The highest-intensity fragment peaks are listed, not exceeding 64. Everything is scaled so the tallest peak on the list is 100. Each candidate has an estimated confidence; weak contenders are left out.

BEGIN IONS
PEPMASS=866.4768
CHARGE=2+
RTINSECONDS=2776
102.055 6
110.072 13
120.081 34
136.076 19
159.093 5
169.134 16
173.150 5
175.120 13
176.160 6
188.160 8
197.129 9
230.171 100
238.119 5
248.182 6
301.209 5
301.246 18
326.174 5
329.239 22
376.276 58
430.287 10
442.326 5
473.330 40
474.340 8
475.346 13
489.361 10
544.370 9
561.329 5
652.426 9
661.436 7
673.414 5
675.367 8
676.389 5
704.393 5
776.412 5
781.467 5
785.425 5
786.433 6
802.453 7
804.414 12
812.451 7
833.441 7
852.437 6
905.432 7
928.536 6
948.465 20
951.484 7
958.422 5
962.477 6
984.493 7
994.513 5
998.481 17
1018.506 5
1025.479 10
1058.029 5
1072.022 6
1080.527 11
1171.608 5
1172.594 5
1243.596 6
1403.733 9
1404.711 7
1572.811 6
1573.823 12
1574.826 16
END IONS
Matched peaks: Imm-E 102.06 | Imm-F 120.08 | Imm-Y 136.08 | intact tag 230.17 | a1 301.25 | b1 329.24 | y1 376.28 | b2 430.29 | y2 489.36 | b3 561.33 | y3 652.43 | b4 675.37 | y4 781.47 | b5 804.41 | y5 928.54 | b6 951.48 | b7 1080.53 | b8 1243.60
Interpretation: [TMT6plex]-VTMNEFEYLK[TMT6plex]
Confidence: high, 99%
Mods: a TMT 6/10/11-plex tag on the N-terminus and a TMT 6/10/11-plex tag on K10 | Molecular formula: C74[13C]8H128N14[15N]2O22S | Theoretical neutral mass: 1730.9319 Da | Precursor error: +4.1 ppm | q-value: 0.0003 | Protein: RAC-alpha serine/threonine-protein kinase (AKT1, P31749) | Precursor neutral mass: 1730.939 Da | Order not fixed by the main ion series: none

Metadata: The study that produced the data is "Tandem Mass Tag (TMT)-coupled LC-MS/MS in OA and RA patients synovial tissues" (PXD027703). Organism(s): Homo sapiens. The sample: run type: fraction series; material: synovial tissue; mixed groups: rheumatoid arthritis pools and osteoarthritis pools; extract: high pH reversed-phase peptide fraction. Digest: trypsin. Fragmentation: HCD; instrument: Q Exactive.